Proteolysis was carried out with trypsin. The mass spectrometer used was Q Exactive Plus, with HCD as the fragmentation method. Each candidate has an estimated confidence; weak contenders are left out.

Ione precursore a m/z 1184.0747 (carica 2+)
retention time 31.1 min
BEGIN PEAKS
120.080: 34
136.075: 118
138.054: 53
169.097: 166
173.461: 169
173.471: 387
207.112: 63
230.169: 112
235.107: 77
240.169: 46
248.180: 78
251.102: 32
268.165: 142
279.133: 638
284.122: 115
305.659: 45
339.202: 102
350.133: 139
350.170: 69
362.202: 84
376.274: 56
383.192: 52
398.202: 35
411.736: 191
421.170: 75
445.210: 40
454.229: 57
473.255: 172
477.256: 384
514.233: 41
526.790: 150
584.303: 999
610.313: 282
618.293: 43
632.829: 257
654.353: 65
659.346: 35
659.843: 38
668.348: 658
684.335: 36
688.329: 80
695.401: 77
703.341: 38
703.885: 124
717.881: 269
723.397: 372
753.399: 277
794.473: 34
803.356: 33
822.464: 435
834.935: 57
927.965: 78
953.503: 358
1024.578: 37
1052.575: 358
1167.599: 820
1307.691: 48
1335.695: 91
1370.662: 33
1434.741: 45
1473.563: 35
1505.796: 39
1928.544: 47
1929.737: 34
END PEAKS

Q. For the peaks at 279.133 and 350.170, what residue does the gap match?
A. Difference 71.037, in line with alanine (A) (residue mass 71.037).

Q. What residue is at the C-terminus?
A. Residue: tyrosine (Y).

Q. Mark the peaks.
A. 136.075 -> imm(Y), 169.097 -> int. PA, 207.112 -> int. AY-CO, 230.169 -> cleaved tag, 235.107 -> int. AY, 268.165 -> int. PAV, 279.133 -> y2, 284.122 -> int. DPA, 339.202 -> int. PAVA, 350.133 -> int. YAD, 350.170 -> y3, 383.192 -> int. VDPA, 421.170 -> int. AYAD, 445.210 -> int. VMVD, 473.255 -> b2, 610.313 -> b3, 632.829 -> b9 2+, 659.346 -> b10-H2O 2+, 659.843 -> b10-H2O 2+ isotope, 668.348 -> b10 2+, 695.401 -> a4, 717.881 -> b11 2+, 723.397 -> b4, 753.399 -> b12 2+, 794.473 -> a5, 822.464 -> b5, 834.935 -> b13 2+, 927.965 -> b15 2+, 953.503 -> b6, 1024.578 -> a7, 1052.575 -> b7, 1167.599 -> b8, 1307.691 -> a10, 1335.695 -> b10, 1505.796 -> b12

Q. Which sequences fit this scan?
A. (tmt)-QDHIVMVDPAVAYADYAPY
Posterior probability: 99%